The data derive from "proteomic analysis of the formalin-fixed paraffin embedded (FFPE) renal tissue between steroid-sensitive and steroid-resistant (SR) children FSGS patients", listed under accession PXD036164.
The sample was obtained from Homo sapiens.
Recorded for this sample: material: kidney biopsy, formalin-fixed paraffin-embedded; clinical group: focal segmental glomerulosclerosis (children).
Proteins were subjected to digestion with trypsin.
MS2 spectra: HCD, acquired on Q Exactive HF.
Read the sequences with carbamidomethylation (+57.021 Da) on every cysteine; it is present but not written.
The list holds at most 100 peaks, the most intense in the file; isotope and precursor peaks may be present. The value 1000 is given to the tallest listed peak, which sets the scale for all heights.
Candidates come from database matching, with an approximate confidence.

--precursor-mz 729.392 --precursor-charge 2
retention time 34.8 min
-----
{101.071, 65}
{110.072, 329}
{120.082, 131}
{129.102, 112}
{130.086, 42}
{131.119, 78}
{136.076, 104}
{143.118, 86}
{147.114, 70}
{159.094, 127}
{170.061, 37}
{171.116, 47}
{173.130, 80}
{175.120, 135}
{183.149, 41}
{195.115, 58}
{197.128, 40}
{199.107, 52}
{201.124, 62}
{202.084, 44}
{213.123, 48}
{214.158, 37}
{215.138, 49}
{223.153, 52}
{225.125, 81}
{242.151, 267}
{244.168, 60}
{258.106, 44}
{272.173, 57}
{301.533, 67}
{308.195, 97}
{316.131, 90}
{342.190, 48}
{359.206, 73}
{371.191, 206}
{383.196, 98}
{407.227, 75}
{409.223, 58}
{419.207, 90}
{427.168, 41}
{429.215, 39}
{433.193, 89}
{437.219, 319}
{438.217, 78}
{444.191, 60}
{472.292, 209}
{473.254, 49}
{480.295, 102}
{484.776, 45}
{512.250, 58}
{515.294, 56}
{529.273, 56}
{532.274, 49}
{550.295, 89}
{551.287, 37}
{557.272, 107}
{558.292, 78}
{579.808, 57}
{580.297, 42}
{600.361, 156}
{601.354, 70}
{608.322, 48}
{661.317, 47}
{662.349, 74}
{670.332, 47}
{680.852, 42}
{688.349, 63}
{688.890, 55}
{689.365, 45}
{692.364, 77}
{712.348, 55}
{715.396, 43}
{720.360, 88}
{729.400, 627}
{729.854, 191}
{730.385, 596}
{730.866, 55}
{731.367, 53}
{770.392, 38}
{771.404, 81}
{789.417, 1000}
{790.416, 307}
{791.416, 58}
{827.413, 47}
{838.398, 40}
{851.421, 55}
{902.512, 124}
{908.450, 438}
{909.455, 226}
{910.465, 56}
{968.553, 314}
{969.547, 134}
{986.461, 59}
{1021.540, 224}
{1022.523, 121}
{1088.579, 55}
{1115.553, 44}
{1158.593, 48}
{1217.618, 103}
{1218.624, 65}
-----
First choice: LDAHLYWSIPSR
Probability correct: 90%
PTMs: none; Elemental formula: C68H100N18O18; Matched intensity: 25%; Backbone bonds with an ion: 6 of 11; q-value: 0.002; Source protein: G protein-activated inward rectifier potassium channel 3 (KCNJ9, Q92806); Protein positions: 345-356; Residues the ladder does not order: L1-A3, Y6-S8, P10-S11
Matched peaks: y7 908.450; immonium H 110.072; b4 437.219; y7 iso1 909.455; y8 1021.540; y4 472.292; y1 175.120; immonium W 159.094; immonium Y 136.076; b4-18 419.207; b5 550.295; parent-18^2 720.360; b4 iso1 438.217; y3 359.206; a2 201.124; b8 986.461; y9^2 579.808; y7 iso2 910.465; y9 1158.593
Likely interfering peptide: IQEWIPPSTPYK (2+), giving y1 147.114; b2 242.151; b3 371.191; y3 407.227; b4 557.272; y6 692.364; y7 789.417; y9 1088.579; y10 1217.618